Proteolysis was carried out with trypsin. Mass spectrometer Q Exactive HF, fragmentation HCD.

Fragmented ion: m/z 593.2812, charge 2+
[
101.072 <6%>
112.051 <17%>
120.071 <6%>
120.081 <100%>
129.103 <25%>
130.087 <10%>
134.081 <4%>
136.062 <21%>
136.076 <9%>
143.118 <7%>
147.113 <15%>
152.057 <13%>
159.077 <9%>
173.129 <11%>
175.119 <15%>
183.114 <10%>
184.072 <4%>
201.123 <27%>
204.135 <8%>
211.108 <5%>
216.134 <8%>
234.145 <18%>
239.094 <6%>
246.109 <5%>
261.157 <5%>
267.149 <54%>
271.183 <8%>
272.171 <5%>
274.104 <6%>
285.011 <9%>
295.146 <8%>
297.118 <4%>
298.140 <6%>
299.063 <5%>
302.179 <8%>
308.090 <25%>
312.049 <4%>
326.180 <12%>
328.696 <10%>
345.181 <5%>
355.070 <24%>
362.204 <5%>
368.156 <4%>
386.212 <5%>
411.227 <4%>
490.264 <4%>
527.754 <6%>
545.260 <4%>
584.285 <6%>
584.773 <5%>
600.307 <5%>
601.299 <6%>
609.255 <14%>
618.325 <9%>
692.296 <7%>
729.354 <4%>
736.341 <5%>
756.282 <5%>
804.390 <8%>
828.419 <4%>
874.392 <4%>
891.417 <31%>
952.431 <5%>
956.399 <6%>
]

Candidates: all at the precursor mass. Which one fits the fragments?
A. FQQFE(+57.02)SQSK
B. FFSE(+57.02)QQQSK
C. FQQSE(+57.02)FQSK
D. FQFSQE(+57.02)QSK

B, peptide FFSE(+57.02)QQQSK. Match counts for b and y ions: 4 for A, 9 for B, 4 for C and 4 for D.

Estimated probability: 0.90
Fragment matches: Imm-Q at 101.072; Imm-F at 120.081; y1-H2O+ at 129.103; y1-NH3+ at 130.087; y1+ at 147.113; y2-H2O+ at 216.134; y2+ at 234.145; internal SE(+57.02)-CO at 246.109; a2+ at 267.149; internal SE(+57.02) at 274.104; b2+ at 295.146; y3-NH3+ at 345.181; y3+ at 362.204; y4+ at 490.264; precursor-H2O++ at 584.285; precursor-NH3++ at 584.773; y5-H2O+ at 600.307; y5-NH3+ at 601.299; y5+ at 618.325; y6+ at 804.390; y7-NH3+ at 874.392; y7+ at 891.417; b7+ at 952.431